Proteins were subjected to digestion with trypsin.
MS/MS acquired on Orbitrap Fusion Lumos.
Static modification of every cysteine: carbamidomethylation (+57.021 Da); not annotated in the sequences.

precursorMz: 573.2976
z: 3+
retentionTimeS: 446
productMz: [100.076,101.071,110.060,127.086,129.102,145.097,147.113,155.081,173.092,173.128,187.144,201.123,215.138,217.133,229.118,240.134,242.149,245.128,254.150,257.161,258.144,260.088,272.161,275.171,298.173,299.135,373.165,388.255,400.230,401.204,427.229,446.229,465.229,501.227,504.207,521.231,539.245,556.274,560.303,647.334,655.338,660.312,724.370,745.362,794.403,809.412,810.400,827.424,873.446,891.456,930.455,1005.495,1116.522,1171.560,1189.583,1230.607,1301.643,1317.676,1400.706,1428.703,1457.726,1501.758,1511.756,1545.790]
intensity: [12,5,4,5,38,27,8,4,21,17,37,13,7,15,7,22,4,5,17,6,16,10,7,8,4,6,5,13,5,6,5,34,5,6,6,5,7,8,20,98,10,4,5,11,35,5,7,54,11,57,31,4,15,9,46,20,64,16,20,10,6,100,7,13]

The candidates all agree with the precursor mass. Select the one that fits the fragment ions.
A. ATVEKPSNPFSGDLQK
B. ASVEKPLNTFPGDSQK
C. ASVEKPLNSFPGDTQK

A, namely ATVEKPSNPFSGDLQK. Count the b and y ions that match: 16 for A, 3 for B and 3 for C.

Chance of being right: 99%
Peak assignments: 101.071 -> imm(Q) | 129.102 -> y1-H2O | 145.097 -> a2 | 147.113 -> y1 | 155.081 -> b2-H2O | 173.092 -> b2 | 173.128 -> internal TV-CO | 201.123 -> internal TV | 217.133 -> internal PF-CO | 229.118 -> internal VE | 242.149 -> internal LQ | 245.128 -> internal PF | 254.150 -> b3-H2O | 257.161 -> y2-H2O | 258.144 -> y2-NH3 | 260.088 -> internal SGD | 272.161 -> b3 | 275.171 -> y2 | 299.135 -> internal PSN | 388.255 -> y3 | 401.204 -> b4 | 427.229 -> internal KPSN | 446.229 -> y8 2+ | 504.207 -> internal PFSGD | 560.303 -> y5 | 647.334 -> y6 | 794.403 -> y7 | 809.412 -> b8-H2O | 810.400 -> b8-NH3 | 827.424 -> b8 | 873.446 -> y8-H2O | 891.456 -> y8 | 1005.495 -> y9 | 1189.583 -> y11 | 1317.676 -> y12 | 1428.703 -> y13-H2O | 1545.790 -> y14